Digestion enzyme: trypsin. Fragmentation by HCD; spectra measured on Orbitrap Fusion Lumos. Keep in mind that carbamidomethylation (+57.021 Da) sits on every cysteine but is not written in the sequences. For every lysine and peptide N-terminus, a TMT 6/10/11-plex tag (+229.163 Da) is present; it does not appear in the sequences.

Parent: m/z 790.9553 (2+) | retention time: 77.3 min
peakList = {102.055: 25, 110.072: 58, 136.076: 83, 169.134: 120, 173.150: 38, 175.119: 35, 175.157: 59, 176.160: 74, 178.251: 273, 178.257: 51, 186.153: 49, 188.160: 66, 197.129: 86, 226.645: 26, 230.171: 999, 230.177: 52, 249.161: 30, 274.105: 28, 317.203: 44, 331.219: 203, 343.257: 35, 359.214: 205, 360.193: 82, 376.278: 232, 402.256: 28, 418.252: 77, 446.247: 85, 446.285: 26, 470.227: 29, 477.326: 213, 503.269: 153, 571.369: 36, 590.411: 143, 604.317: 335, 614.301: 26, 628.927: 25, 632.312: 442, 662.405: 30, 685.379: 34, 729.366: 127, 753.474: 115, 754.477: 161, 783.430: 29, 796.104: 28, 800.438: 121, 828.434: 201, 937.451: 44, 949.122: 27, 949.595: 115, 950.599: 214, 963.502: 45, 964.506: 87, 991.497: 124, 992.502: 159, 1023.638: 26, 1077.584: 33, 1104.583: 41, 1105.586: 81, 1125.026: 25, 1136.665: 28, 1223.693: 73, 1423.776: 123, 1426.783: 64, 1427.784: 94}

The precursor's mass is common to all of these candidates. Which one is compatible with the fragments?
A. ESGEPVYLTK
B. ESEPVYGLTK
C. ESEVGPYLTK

Which one? A, ESGEPVYLTK. b and y ions with a match: 13 for A, 7 for B and 9 for C.

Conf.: secure, 99%
Peak assignments: 376.278 y1; 477.326 y2; 590.411 y3; 753.474 y4; 949.595 y6; 359.214 b1; 446.247 b2; 503.269 b3; 632.312 b4; 729.366 b5; 828.434 b6; 991.497 b7; 1104.583 b8; 614.301 b4-H2O; 331.219 a1; 418.252 a2; 604.317 a4; 800.438 a6; 963.502 a7; 274.105 int SGE; 360.193 int PVY; 102.055 imm E; 136.076 imm Y; 230.171 tag ion